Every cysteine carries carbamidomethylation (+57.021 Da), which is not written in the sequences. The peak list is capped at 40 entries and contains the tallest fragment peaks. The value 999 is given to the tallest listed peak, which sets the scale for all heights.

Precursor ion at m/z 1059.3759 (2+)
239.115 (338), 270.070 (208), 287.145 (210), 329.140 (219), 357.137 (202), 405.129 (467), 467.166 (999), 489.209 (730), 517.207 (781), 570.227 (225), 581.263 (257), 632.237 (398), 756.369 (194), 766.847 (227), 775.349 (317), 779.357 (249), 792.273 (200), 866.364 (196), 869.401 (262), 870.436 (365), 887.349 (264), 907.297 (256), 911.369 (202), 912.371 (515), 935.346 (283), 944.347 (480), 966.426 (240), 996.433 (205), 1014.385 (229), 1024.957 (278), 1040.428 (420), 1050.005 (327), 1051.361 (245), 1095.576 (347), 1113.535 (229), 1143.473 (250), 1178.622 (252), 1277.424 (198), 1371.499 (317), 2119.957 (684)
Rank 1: CDRDLDCSDGSDEEECR
Posterior probability: 60%
Precursor neutral mass: 2116.737 Da
Peak assignments: 907.297 = y7-17, 935.346 = b7

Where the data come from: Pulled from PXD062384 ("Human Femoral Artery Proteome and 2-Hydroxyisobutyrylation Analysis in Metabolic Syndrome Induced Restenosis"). Taxonomy: Homo sapiens. The protease here was trypsin. The peptides were measured on timsTOF Pro. Fragment peaks have been charge-reduced to 1+ wherever their charge could be determined.